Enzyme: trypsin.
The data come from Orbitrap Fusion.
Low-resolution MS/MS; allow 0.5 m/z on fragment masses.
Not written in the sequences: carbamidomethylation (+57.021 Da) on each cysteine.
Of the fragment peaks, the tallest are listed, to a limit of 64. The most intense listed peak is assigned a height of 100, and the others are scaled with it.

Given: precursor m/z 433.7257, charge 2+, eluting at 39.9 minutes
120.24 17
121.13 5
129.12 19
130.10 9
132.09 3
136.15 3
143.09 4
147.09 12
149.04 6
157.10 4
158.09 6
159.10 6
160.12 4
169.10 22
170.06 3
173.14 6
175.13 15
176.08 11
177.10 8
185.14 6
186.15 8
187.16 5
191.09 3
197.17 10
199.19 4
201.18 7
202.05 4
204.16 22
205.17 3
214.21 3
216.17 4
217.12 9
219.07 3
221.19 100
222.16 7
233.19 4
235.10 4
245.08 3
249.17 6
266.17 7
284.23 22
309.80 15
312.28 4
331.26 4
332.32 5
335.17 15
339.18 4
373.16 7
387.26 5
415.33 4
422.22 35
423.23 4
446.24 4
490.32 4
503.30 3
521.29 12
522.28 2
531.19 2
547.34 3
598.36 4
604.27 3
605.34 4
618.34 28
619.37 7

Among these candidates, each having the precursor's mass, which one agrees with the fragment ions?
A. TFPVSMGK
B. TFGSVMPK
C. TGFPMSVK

A, i.e. TFPVSMGK. Compare the matched b and y ions: 8 for A, 4 for B and 2 for C.

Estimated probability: 0.99
Explained peaks: 221.19 a(2)+ | 422.22 y(4)+ | 618.34 y(6)+ | 204.16 y(2)+ | 129.12 y(1)-H2O+ | 120.24 imm(F) | 335.17 y(3)+ | 309.80 y(6)++ | 521.29 y(5)+ | 147.09 y(1)+ | 186.15 y(2)-H2O+ | 619.37 y(6)+ isotope | 249.17 b(2)+ | 423.23 y(4)+ isotope | 503.30 y(5)-H2O+ | 522.28 y(5)+ isotope